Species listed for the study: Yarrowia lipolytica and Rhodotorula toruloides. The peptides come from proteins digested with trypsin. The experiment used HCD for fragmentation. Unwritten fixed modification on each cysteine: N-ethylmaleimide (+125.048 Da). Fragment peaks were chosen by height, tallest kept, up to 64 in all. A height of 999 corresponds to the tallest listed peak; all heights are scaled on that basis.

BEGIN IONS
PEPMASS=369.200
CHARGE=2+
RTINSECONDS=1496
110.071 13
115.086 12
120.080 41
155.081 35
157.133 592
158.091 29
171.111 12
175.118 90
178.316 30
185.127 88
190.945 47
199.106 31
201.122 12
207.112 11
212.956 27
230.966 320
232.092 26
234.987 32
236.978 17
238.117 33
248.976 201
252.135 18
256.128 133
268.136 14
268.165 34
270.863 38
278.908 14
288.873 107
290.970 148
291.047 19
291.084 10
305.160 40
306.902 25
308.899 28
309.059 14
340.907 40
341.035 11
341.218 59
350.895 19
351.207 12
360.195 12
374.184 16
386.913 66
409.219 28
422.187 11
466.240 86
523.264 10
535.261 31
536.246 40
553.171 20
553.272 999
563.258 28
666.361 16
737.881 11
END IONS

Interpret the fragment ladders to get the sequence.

From precursor m/z 369.200 and charge 2+, the neutral mass comes to 736.385 Da.

y-ion ladder, read starting at the C-terminus, from H2O plus a proton (19.018):
y1 175.118: +156.100 = R
y3 409.219: +234.101 = possibly A + Y, or F + S, or H + P (order not shown)
y4 466.240: +57.021 = G
y5 553.272: +87.032 = S
y6 666.361: +113.089 = L/I
From: last y ion; to: whole peptide (MH+); difference: 71.03 = A

Sequence with mass gaps: ALSG{234.101}R. Mass does not tell L from I, so L stands for either.

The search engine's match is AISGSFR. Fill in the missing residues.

234.101 = SF (calculated 234.100)
The whole peptide comes to 736.387 Da, against 736.385 measured.

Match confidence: 98%
Fragment annotation: immonium F (120.08); a2 (157.13); y1-NH3 (158.09); y1 (175.12); b2 (185.13); int(IS) (201.12); int(SGS) (232.09); y5-H2O(2+) (268.14); y2-NH3 (305.16); precursor-H2O(2+) (360.20); y3 (409.22); y4 (466.24); y5-H2O (535.26); y5-NH3 (536.25); y5 (553.27); y6 (666.36)